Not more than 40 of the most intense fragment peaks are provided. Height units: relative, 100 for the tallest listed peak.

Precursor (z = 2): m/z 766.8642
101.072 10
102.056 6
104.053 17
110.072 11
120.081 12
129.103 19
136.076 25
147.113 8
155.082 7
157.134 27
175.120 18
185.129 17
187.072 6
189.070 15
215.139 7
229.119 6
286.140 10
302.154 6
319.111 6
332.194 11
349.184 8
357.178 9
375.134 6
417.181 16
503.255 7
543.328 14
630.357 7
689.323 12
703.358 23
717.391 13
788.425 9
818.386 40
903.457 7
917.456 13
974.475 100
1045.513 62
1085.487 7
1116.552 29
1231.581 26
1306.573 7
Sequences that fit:
- MGLDAAGVDK(+226.08)SSR (0.90)
Modifications: biotinylation on K10; Error: +1.0 ppm; Protein match: Ubiquitin carboxyl-terminal hydrolase, putative (Tb11.01.4060, Q382V7); Position in protein: 650-662; Observed mass: 1531.714 Da; Stretches of unproven order: M1-G2
Fragment annotation:
101.072 10 ?
102.056 6 ?
104.053 17 immonium M
110.072 11 ?
120.081 12 ?
129.103 19 ?
136.076 25 ?
147.113 8 ?
155.082 7 ?
157.134 27 ?
175.120 18 y1
185.129 17 ?
187.072 6 int DA
189.070 15 b2
215.139 7 ?
229.119 6 int LD
286.140 10 int GLD
302.154 6 b3
319.111 6 ?
332.194 11 ?
349.184 8 y3
357.178 9 int GLDA
375.134 6 ?
417.181 16 b4
503.255 7 ?
543.328 14 ?
630.357 7 ?
689.323 12 ?
703.358 23 y4
717.391 13 ?
788.425 9 ?
818.386 40 y5
903.457 7 ?
917.456 13 y6
974.475 100 y7
1045.513 62 y8
1085.487 7 ?
1116.552 29 y9
1231.581 26 y10
1306.573 7 ?

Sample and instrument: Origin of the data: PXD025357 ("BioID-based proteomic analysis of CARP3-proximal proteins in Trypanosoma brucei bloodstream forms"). The sample was taken from Trypanosoma brucei. Sample details: material: cells; time: bloodstream form. For digestion, trypsin was used. The instrument was Q Exactive. Where isotope peaks gave a fragment's charge, it was converted to its singly charged m/z.